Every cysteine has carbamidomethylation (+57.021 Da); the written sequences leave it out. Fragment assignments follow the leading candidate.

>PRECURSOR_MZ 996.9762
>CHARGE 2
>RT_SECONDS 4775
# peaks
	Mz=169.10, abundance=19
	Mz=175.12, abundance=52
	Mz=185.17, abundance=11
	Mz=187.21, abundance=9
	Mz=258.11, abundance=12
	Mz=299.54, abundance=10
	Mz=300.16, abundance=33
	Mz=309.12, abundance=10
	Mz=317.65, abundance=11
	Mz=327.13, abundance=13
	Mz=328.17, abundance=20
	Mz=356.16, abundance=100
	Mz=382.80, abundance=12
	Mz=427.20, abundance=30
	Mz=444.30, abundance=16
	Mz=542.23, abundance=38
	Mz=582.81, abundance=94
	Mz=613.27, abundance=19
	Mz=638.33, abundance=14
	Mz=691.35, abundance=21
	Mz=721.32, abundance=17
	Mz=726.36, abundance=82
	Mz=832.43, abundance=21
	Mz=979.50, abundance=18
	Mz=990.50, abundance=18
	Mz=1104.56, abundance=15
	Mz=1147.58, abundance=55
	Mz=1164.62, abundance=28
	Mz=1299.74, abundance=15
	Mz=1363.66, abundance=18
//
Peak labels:
169.10	internal PA
175.12	y_1
258.11	internal ADA
300.16	internal LAD
328.17	a_3
356.16	b_3
427.20	b_4
444.30	y_3
542.23	b_5
582.81	y_9(2+)
613.27	b_6
638.33	y_10-H2O(2+)
721.32	internal PAFFEE
726.36	y_12(2+)
832.43	y_6-NH3
979.50	y_7-NH3
1147.58	y_9-NH3
1164.62	y_9
1363.66	y_11-NH3
Match: [Gln->pyro-Glu]-QMLADASEPAFFEELRR
Certainty: 90%
Modifications: cyclisation to pyroglutamate on the N-terminus
Calculated mass: 1991.9411 Da
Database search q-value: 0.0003
Source protein: Nuclear segregation protein BFR1 (MMYC01_200997, A0A175WF23)
Protein positions: 286-302
Taxon: Madurella mycetomatis
Neutral mass: 1991.938 Da
Order not fixed by the main ion series: Q1-L3, S7-E8, P9-E14, L15-R16

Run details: The sample was obtained from Madurella mycetomatis. Mycelia grown 7 days in iron-deplete medium, ground in liquid nitrogen, SDS lysis, FASP tryptic digest; 250 ng peptides on Dionex RSLCnano with Q Exactive, 2 h 13 min gradient, Top15 DDA; Proteome Discoverer search. Experimental condition: strain: MM55; material: mycelia; treatment: iron limitation; time: 7 days; medium: iron-deplete yeast nitrogen base with glucose and glutamine, pH 6.5; extract: SDS lysate, FASP tryptic digest. Digestion was done with trypsin. The mass spectrometer used was Q Exactive, with HCD as the fragmentation method.